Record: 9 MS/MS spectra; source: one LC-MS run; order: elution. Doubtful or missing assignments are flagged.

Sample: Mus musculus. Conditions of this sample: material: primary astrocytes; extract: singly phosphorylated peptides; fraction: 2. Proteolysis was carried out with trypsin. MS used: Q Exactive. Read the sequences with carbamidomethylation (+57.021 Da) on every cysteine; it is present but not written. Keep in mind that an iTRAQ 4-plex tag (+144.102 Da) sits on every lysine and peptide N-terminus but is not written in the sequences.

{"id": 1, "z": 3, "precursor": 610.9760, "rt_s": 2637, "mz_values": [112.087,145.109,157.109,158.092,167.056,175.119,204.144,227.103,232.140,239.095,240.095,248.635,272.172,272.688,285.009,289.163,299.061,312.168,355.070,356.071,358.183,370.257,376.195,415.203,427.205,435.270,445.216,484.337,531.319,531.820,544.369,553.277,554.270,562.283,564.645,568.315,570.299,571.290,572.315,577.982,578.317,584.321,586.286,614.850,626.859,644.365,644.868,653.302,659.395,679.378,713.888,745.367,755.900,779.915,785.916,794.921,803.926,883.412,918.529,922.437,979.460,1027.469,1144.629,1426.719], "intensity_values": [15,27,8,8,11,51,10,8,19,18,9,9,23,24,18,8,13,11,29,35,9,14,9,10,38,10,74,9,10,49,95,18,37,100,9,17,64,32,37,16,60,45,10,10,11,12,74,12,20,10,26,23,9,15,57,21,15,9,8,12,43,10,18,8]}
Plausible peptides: {"SGSS[Phospho]PEMKDKPR": "99%"}
Modifications: phosphorylation on S4 | Elemental formula: C65[13C]9H128N20[15N]3O26PS | Bonds covered: 9 of 11 | From protein: Serine/arginine repetitive matrix protein 2 (Srrm2, Q8BTI8)
Ion assignments: 112.087 -> imm. R-17, 145.109 -> whole tag, 157.109 -> y1-18, 158.092 -> y1-17, 175.119 -> y1, 204.144 -> a1, 232.140 -> b1, 272.172 -> y2, 272.688 -> y3(2+), 289.163 -> b2, 358.183 -> b3-18, 376.195 -> b3, 445.216 -> b4-98, 531.820 -> y6(2+), 544.369 -> y3, 578.317 -> precursor-98(3+), 644.868 -> y8(2+), 659.395 -> y4, 679.378 -> y9-98(2+), 745.367 -> internal PEMKD, 779.915 -> b11-98(2+)

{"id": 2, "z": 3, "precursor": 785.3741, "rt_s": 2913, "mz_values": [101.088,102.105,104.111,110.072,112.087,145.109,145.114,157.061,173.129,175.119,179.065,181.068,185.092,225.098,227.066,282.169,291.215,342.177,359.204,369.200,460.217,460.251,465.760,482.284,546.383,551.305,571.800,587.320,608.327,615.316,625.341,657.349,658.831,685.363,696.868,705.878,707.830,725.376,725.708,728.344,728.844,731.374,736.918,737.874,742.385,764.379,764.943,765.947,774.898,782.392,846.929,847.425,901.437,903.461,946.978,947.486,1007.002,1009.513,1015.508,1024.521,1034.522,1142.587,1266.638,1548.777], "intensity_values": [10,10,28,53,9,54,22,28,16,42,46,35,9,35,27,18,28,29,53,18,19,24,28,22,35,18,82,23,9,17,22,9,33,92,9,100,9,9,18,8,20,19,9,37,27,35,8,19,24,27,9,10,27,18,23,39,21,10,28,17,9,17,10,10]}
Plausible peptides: {"HSLSGSS[Phospho]PGM[Oxidation]KDTPQTPSR": "35%", "HSLS[Phospho]GSSPGM[Oxidation]KDTPQTPSR": "35%", "HSLSGS[Phospho]SPGM[Oxidation]KDTPQTPSR": "25%"}
From protein: Serine/arginine repetitive matrix protein 2 (Srrm2, Q8BTI8)
Ion assignments (best match): 110.072 -> imm. H, 112.087 -> imm. R-17, 145.109 -> whole tag, 175.119 -> y1, 282.169 -> b1, 342.177 -> y3-17, 359.204 -> y3, 369.200 -> b2, 460.251 -> y4, 482.284 -> b3, 551.305 -> b4-18, 587.320 -> y9(2+), 608.327 -> b5-18, 685.363 -> y6, 705.878 -> y12-64(2+), 737.874 -> y12(2+), 782.392 -> b7-98, 901.437 -> y8

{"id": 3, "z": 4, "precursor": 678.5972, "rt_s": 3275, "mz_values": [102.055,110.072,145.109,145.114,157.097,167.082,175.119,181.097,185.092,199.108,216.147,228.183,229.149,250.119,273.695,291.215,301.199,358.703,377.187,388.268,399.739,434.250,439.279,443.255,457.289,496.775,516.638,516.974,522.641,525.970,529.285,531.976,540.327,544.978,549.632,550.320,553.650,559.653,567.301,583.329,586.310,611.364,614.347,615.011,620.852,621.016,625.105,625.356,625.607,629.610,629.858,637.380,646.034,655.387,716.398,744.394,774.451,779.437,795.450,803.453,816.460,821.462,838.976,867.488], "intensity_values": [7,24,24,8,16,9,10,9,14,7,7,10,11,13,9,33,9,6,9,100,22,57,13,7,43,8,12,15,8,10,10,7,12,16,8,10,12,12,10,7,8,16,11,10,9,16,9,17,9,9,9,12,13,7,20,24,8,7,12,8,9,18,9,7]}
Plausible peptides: {"AQGQIRS[Phospho]PTKTHTPSPTS[Phospho]PK": "65%", "AQGQIRSPTKTHT[Phospho]PSPTS[Phospho]PK": "15%"}
From protein: Adenylyl cyclase-associated protein 2 (Cap2, Q9CYT6)
Ion assignments (best match): 110.072 -> imm. H, 145.109 -> whole tag, 216.147 -> b1, 229.149 -> y3-98(2+), 291.215 -> y1, 377.187 -> y5(2+), 388.268 -> y2, 399.739 -> b6(2+), 434.250 -> b7-98(2+), 457.289 -> y3-98, 529.285 -> b4, 655.387 -> y5-98, 838.976 -> b13-98(2+), 867.488 -> b7-98

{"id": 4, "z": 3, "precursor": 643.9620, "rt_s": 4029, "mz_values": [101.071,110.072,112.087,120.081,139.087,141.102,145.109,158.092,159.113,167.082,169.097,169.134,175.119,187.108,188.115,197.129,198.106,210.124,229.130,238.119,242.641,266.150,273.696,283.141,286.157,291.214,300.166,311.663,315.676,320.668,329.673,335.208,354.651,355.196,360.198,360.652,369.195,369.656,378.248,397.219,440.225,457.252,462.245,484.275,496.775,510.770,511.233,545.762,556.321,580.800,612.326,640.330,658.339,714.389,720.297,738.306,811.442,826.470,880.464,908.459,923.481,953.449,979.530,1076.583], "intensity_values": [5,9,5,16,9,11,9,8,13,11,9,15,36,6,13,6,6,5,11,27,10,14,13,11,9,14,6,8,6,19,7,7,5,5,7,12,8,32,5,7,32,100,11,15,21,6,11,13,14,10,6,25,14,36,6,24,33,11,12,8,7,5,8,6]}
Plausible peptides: {"RNS[Phospho]SSPVS[Phospho]PASVPGQR": "90%"}
Modifications: phosphorylation on S3 and phosphorylation on S8 | Elemental formula: C70[13C]3H126N25[15N]O31P2 | Bonds covered: 6 of 15 | From protein: Probable E3 ubiquitin-protein ligase IRF2BPL (Irf2bpl, Q8K3X4)
Ion assignments: 101.071 -> imm. Q, 112.087 -> imm. R-17, 141.102 -> internal PA-28, 145.109 -> whole tag, 158.092 -> y1-17, 159.113 -> internal SV-28, 169.097 -> internal PA, 169.134 -> internal PV-28, 175.119 -> y1, 187.108 -> internal SV, 197.129 -> internal PV, 229.130 -> y4(2+), 242.641 -> b3-98(2+), 283.141 -> internal PGQ, 286.157 -> b4-98(2+), 329.673 -> b5-98(2+), 355.196 -> internal PASV, 360.198 -> y3, 369.656 -> b5-18(2+), 397.219 -> y8-18(2+), 440.225 -> y4-17, 457.252 -> y4, 484.275 -> b3-98, 511.233 -> b8-98(2+), 556.321 -> y5, 658.339 -> b5-98, 714.389 -> y7, 738.306 -> b5-18, 811.442 -> y8, 880.464 -> y9-98, 979.530 -> y10-98, 1076.583 -> y11-98

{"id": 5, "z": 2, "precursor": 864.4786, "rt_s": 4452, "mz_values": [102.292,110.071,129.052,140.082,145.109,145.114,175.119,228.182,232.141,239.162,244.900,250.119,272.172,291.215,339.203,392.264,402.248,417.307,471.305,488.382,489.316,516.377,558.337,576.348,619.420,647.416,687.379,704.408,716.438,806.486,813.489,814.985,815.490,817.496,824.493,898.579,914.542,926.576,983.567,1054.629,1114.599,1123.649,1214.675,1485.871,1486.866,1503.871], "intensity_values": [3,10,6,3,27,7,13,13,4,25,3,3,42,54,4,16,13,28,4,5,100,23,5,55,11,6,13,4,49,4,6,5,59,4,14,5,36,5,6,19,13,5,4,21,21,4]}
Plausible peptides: {"KVMS[Phospho]PLQSPTK": "99%"}
Modifications: phosphorylation on S4 | Elemental formula: C65[13C]9H131N17[15N]3O22PS | Bonds covered: 10 of 10 | From protein: Pleckstrin homology domain-containing family A member 7 (Plekha7, Q3UIL6)
Ion assignments: 145.109 -> whole tag, 291.215 -> y1, 339.203 -> internal PLQ, 392.264 -> y2, 417.307 -> b1, 471.305 -> y3-18, 488.382 -> a2, 489.316 -> y3, 516.377 -> b2, 558.337 -> y4-18, 576.348 -> y4, 619.420 -> a3, 647.416 -> b3, 687.379 -> y5-17, 704.408 -> y5, 716.438 -> b4-98, 813.489 -> b5-98, 815.490 -> precursor-98(2+), 817.496 -> y6, 914.542 -> y7, 926.576 -> b6-98, 983.567 -> y8-98, 1054.629 -> b7-98, 1114.599 -> y9-98

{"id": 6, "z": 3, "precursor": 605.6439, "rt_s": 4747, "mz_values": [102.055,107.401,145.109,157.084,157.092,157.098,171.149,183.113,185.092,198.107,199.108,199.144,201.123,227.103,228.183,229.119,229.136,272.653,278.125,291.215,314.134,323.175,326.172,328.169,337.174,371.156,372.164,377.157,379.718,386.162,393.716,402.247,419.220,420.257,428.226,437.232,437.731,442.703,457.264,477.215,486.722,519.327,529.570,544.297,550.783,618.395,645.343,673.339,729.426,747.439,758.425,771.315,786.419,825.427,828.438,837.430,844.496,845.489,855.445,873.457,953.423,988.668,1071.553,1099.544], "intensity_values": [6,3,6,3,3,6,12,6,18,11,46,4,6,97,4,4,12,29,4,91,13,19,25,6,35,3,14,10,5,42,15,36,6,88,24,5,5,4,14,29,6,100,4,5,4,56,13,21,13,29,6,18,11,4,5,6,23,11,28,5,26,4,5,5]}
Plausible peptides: {"RSS[Phospho]SELSPEVVEK": "65%", "RS[Phospho]SSELSPEVVEK": "30%"}
From protein: Serine/arginine repetitive matrix protein 2 (Srrm2, Q8BTI8)
Ion assignments (best match): 102.055 -> imm. E, 145.109 -> whole tag, 157.098 -> internal SP-28, 171.149 -> internal VV-28, 183.113 -> internal LS-18, 185.092 -> internal SP, 199.108 -> internal PE-28, 199.144 -> internal VV, 201.123 -> internal LS, 227.103 -> internal PE, 229.119 -> internal EV, 229.136 -> b3-98(2+), 272.653 -> b4-98(2+), 278.125 -> b3(2+), 291.215 -> y1, 314.134 -> internal SPE, 326.172 -> internal PEV, 337.174 -> b5-98(2+), 377.157 -> b5-18(2+), 386.162 -> b5(2+), 393.716 -> b6-98(2+), 402.247 -> y2-18, 420.257 -> y2, 437.232 -> b7-98(2+), 437.731 -> b7-98(2+)+i, 442.703 -> b6(2+), 457.264 -> b3-98, 477.215 -> b7-18(2+), 519.327 -> y3, 544.297 -> b4-98, 618.395 -> y4, 673.339 -> b5-98, 729.426 -> y5-18, 747.439 -> y5, 771.315 -> b5, 786.419 -> b6-98, 844.496 -> y6, 873.457 -> b7-98, 953.423 -> b7-18, 1099.544 -> b9-98

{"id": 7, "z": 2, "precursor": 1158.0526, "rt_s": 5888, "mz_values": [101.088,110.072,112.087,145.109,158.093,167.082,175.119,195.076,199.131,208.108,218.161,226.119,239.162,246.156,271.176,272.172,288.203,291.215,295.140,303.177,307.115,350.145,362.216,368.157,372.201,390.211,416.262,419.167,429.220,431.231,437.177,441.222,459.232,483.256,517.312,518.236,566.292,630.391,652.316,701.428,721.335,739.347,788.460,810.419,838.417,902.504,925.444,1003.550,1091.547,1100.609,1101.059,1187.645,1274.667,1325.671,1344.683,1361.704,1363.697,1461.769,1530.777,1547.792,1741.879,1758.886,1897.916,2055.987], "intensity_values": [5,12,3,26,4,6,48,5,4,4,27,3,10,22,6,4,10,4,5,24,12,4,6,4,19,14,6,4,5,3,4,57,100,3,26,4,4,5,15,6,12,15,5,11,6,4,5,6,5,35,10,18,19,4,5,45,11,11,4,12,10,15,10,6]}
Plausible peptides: {"TGSS[Phospho]PNSVSSSPTNSAITQLR": "98%"}
Modifications: phosphorylation on S4 | Elemental formula: C88[13C]3H156N28[15N]O39P | Bonds covered: 18 of 20 | From protein: Zinc finger E-box-binding homeobox 2 (Zeb2, Q9R0G7)
Ion assignments: 112.087 -> imm. R-17, 145.109 -> whole tag, 158.093 -> y1-17, 175.119 -> y1, 218.161 -> a1, 246.156 -> b1, 271.176 -> y2-17, 288.203 -> y2, 303.177 -> b2, 362.216 -> a3, 372.201 -> b3-18, 390.211 -> b3, 416.262 -> y3, 459.232 -> b4-98, 517.312 -> y4, 630.391 -> y5, 701.428 -> y6, 788.460 -> y7, 902.504 -> y8, 1003.550 -> y9, 1100.609 -> y10, 1187.645 -> y11, 1274.667 -> y12, 1344.683 -> y13-17, 1361.704 -> y13, 1530.777 -> y15-17, 1547.792 -> y15, 1741.879 -> y17-17, 1758.886 -> y17

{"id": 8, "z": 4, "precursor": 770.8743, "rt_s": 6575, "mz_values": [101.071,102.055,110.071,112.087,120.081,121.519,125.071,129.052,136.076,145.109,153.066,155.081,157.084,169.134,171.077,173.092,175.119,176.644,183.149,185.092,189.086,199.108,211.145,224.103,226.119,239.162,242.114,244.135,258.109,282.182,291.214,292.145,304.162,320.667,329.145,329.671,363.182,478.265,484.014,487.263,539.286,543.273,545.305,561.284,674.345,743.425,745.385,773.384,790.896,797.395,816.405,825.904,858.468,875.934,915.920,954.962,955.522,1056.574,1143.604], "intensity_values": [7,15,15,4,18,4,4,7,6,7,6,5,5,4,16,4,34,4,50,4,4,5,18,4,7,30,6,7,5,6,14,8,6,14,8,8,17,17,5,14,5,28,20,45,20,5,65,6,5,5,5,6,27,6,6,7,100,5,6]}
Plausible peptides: {"M[Oxidation]APTPIPTRS[Phospho]PSDSSTASTPIAEQIER": "55%", "M[Oxidation]APTPIPTRSPSDS[Phospho]STASTPIAEQIER": "15%", "M[Oxidation]APTPIPTRSPS[Phospho]DSSTASTPIAEQIER": "15%", "M[Oxidation]APTPIPT[Phospho]RSPSDSSTASTPIAEQIER": "10%"}
From protein: Drebrin (Dbn1, Q9QXS6)
Ion assignments (best match): 101.071 -> imm. Q, 102.055 -> imm. E, 112.087 -> imm. R-17, 145.109 -> whole tag, 155.081 -> internal TA-18, 171.077 -> internal ST-18, 173.092 -> internal TA, 175.119 -> y1, 183.149 -> internal PI-28, 185.092 -> internal PS, 189.086 -> internal ST, 199.108 -> internal PT, 211.145 -> internal PI, 258.109 -> internal EQ, 282.182 -> internal PIA, 292.145 -> b1, 304.162 -> y2, 329.145 -> internal AEQ, 363.182 -> b2, 478.265 -> y8(2+), 539.286 -> internal PIAEQ, 543.273 -> b4-18, 545.305 -> y4, 561.284 -> b4, 674.345 -> y5, 745.385 -> y6, 790.896 -> b14-98(2+), 858.468 -> y7, 955.522 -> y8, 1056.574 -> y9, 1143.604 -> y10

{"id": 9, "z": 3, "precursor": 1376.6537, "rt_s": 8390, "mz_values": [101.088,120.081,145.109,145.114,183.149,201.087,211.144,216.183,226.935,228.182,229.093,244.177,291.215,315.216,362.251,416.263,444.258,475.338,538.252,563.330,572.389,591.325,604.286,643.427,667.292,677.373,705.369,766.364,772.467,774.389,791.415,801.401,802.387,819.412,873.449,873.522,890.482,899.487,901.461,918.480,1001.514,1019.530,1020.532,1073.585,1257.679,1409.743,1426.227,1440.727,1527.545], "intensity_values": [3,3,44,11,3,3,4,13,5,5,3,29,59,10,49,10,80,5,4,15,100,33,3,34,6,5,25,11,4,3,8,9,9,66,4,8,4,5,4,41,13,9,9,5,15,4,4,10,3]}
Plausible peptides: {"VAEFNNVTPLS[Phospho]EEEVTSVKDM[Oxidation]S[Phospho]PSAETEAPLAK": "35%", "VAEFNNVTPLSEEEVTS[Phospho]VKDM[Oxidation]S[Phospho]PSAETEAPLAK": "25%", "VAEFNNVTPLSEEEVT[Phospho]SVKDM[Oxidation]S[Phospho]PSAETEAPLAK": "15%", "VAEFNNVT[Phospho]PLSEEEVTSVKDM[Oxidation]S[Phospho]PSAETEAPLAK": "5%"}
From protein: Microtubule-associated protein 4 (Map4, P27546)
Ion assignments (best match): 120.081 -> imm. F, 145.109 -> whole tag, 183.149 -> internal PL-28, 201.087 -> internal AE, 211.144 -> internal PL, 216.183 -> a1, 229.093 -> internal NN, 244.177 -> b1, 291.215 -> y1, 315.216 -> b2, 362.251 -> y2, 416.263 -> a3, 444.258 -> b3, 475.338 -> y3, 563.330 -> a4, 572.389 -> y4, 591.325 -> b4, 643.427 -> y5, 677.373 -> a5, 705.369 -> b5, 772.467 -> y6, 791.415 -> a6, 801.401 -> b6-18, 802.387 -> b6-17, 819.412 -> b6, 873.522 -> y7, 890.482 -> a7, 901.461 -> b7-17, 918.480 -> b7, 1001.514 -> b8-18, 1019.530 -> b8, 1020.532 -> b8+i, 1257.679 -> y11